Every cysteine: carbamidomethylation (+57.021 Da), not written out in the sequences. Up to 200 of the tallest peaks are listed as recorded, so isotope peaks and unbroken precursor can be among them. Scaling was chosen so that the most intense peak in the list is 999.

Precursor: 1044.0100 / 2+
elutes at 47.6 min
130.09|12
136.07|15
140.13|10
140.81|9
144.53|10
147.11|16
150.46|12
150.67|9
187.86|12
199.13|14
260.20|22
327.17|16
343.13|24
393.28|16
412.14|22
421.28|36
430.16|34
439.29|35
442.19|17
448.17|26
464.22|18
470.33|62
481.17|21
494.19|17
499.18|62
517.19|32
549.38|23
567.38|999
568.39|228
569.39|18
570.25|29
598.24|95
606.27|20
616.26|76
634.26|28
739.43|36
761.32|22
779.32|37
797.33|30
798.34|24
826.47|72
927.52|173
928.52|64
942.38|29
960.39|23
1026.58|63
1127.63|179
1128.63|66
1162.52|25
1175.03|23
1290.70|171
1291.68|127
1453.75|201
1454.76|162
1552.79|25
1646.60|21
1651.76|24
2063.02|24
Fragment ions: 147.11 -> y1 +K, 260.20 -> y2 +L, 470.33 -> y4 +PL, 567.38 -> y5 +P, 739.43 -> y7 +GD, 826.47 -> y8 +S, 927.52 -> y9 +T, 1026.58 -> y10 +V, 1127.63 -> y11 +T, 1290.70 -> y12 +Y, 1453.75 -> y13 +Y, 448.17 -> b5, 634.26 -> b7 +SV, 797.33 -> b8 +Y, 960.39 -> b9 +Y, 130.09 -> y1-NH3, 430.16 -> b5-H2O, 517.19 -> b6-H2O, 616.26 -> b7-H2O, 779.32 -> b8-H2O, 942.38 -> b9-H2O, 606.27 -> a7, 421.28 -> internal PPLL, 136.07 -> imm Y, 568.39 -> y5 M+1, 928.52 -> y9 M+1, 1128.63 -> y11 M+1, 1454.76 -> y13 M+1
Rank 1: SSN[Deamidated]GTSVYYTVTSGDPPLLK
Reliability: 99%
PTMs: deamidation on N3; Chemical formula: C92H143N21O34; Theoretical neutral mass: 2086.0106 Da; Precursor mass error: -2.5 ppm; Matched intensity: 78%; Bonds covered: 12 of 19; Protein match: Protein phosphatase 1 regulatory inhibitor subunit 16B (PPP1R16B, Q96T49); Position in protein: 529-548; Protein's organism: Homo sapiens; Observed mass: 2086.005 Da; Order not fixed by the main ion series: S1-T5, S6-V7, G14-D15, P17-L18

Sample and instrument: The sample was obtained from Homo sapiens. Fragmentation mode: HCD.